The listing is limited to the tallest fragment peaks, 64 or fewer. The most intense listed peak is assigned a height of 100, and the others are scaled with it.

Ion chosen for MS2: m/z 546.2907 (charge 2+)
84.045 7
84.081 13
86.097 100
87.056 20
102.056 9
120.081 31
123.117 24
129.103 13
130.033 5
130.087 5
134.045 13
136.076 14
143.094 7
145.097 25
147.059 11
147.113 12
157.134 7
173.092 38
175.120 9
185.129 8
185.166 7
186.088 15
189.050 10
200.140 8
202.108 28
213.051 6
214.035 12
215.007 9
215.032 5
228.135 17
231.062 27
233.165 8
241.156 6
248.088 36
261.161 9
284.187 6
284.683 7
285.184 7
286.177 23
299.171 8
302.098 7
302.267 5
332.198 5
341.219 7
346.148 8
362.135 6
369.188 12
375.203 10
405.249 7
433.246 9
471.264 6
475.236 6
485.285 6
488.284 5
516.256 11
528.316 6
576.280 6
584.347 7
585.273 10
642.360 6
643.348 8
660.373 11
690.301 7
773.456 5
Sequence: TALFLNLAND (firm, 99%)
Chemical formula: C49H78N12O16 | Calculated mass: 1090.5659 Da | Mass error: +0.9 ppm | Explained intensity: 60% | Bond coverage: 7 of 9 | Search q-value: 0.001 | Source protein: Vacuolar proton pump subunit B (Esi_0111_0009, D8LCT6) | Position in protein: 227-236 | Taxon: Ectocarpus siliculosus | Precursor neutral mass: 1090.567 Da | Residues the ladder does not order: T1-A2, L5-N6
Fragment ions:
- immonium L/I, 86.097
- immonium N, 87.056
- immonium F, 120.081
- y(1), 134.045
- a(2), 145.097
- AL-CO internal, 157.134
- b(2), 173.092
- AL internal, 185.129
- AN internal, 186.088
- LN-CO internal, 200.140
- LN internal, 228.135
- y(2)-NH3, 231.062
- LF-CO internal, 233.165
- y(2), 248.088
- LF internal, 261.161
- b(3), 286.177
- NLA internal, 299.171
- y(3)-NH3, 302.098
- ALF internal, 332.198
- LNL internal, 341.219
- FLN internal, 375.203
- a(4), 405.249
- b(4), 433.246
- LFLN internal, 488.284
- b(5)-H2O, 528.316
- b(6)-H2O, 642.360
- b(6)-NH3, 643.348
- b(6), 660.373
- b(7), 773.456

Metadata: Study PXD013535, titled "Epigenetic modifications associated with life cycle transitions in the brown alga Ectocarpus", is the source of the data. Sample from Ectocarpus siliculosus. Experimental condition: strain: Ec32; material: histones from isolated nuclei; extract: acid-extracted histones, SDS-PAGE gel band, protease digest. Protein cleavage by trypsin. The instrument was Q Exactive HF-X, and the fragmentation method was HCD.